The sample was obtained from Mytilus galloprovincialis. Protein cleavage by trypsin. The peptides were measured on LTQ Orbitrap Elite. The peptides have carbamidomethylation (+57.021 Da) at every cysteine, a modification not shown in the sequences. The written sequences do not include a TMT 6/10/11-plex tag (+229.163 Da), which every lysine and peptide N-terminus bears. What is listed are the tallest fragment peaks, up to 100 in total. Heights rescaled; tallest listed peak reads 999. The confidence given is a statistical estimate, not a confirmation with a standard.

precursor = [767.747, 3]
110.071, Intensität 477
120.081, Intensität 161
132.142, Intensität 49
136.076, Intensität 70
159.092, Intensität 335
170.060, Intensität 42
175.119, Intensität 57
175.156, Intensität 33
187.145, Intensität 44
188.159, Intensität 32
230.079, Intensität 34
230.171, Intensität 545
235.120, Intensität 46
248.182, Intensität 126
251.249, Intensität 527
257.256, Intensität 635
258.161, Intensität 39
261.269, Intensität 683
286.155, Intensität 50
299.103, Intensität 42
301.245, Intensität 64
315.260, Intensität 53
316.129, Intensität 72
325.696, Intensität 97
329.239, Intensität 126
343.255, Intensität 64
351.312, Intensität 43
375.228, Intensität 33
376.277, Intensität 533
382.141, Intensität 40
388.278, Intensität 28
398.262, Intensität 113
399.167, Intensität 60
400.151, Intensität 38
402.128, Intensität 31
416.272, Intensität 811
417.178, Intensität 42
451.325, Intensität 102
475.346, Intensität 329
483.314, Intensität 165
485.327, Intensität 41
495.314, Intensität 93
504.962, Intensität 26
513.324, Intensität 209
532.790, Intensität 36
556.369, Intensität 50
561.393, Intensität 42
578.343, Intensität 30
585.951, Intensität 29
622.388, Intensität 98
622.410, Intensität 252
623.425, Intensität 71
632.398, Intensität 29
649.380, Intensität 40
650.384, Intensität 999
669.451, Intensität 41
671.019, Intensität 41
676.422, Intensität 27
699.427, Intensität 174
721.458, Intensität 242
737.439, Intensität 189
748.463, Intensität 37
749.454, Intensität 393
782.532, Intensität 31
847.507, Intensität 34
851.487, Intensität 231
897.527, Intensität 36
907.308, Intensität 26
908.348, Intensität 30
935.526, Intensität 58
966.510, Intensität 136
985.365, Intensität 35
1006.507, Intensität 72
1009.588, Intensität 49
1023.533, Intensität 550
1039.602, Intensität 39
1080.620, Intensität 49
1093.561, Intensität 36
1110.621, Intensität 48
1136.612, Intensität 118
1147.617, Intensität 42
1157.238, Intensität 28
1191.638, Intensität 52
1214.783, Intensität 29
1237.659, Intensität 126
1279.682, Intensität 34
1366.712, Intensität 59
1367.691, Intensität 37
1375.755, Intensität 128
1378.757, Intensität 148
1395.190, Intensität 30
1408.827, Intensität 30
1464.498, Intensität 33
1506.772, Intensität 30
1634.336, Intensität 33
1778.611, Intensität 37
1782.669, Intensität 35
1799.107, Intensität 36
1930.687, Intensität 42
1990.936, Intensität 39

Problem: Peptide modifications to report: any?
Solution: None to report.

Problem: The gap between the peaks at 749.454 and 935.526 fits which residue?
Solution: Subtraction gives 186.072, which matches the residue mass of tryptophan (W) (186.079).

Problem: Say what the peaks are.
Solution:
  376.277 y1 +K
  475.346 y2 +V
  622.410 y3 +F
  737.439 y4 +D
  851.487 y5 +N
  966.510 y6 +D
  1023.533 y7 +G
  1136.612 y8 +L
  1237.659 y9 +T
  1366.712 y10 +E
  329.239 b1 +V
  416.272 b2 +S
  513.324 b3 +P
  650.384 b4 +H
  325.696 b4^2+
  749.454 b5 +V
  375.228 b5^2+
  935.526 b6 +W
  532.790 b7^2+ +E
  1006.507 y7-NH3
  398.262 b2-H2O
  495.314 b3-H2O
  1147.617 b8-H2O
  301.245 a1
  388.278 a2
  485.327 a3
  622.388 a4
  721.458 a5
  230.079 int. DN
  235.120 int. PH
  258.161 int. VW-CO
  286.155 int. VW
  316.129 int. WE
  399.167 int. WET-H2O
  402.128 int. GDND
  417.178 int. WET
  110.071 immonium H
  120.081 immonium F
  159.092 immonium W
  230.171 intact tag

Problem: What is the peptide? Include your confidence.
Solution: VSPHVWETLGDNDFVK
P(correct): 0.99
Next best: -